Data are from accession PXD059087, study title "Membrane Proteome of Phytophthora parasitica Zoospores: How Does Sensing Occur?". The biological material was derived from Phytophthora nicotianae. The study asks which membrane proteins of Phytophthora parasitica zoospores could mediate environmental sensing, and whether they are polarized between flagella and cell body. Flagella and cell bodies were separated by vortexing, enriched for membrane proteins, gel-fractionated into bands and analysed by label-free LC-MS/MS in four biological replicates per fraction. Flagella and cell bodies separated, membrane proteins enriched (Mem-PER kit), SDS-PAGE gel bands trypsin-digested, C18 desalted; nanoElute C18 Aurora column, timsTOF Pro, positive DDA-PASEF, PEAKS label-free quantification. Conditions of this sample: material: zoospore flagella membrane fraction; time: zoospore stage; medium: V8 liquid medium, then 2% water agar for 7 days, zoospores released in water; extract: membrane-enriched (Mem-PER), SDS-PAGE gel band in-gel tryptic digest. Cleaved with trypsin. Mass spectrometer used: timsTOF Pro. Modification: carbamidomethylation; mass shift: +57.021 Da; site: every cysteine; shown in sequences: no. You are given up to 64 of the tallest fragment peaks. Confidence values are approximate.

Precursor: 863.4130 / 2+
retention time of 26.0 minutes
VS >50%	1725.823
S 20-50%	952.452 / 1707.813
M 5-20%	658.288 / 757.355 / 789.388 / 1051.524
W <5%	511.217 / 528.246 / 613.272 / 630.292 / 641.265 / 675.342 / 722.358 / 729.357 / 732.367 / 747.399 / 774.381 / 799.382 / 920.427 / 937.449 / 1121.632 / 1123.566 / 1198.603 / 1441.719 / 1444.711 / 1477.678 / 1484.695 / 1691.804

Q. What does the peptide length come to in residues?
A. 16 amino acid residues.

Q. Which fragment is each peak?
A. b5-NH3 at 511.217 | b5 at 528.246 | b6-NH3 at 658.288 | y6 at 675.342 | y7 at 732.367 | b7-NH3 at 757.355 | b7 at 774.381 | y8 at 789.388 | y15++ at 799.382 | b8-NH3 at 920.427 | b8 at 937.449 | y9 at 952.452 | y10 at 1051.524 | y11 at 1198.603 | y14 at 1484.695 | precursor at 1725.823

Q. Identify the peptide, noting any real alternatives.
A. QIGDNFVYGGDTAVNR
Posterior probability: 99%

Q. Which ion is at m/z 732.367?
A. m/z 732.367 is assigned as y7, that is, the last 7 residues (GDTAVNR), charge 1+.

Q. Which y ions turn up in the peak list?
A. y6, y7, y8, y9, y10, y11, y14 and y15.

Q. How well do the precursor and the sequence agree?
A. Expected m/z 863.4132; deviation -0.2 ppm.

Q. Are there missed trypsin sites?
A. Missed cleavages: none.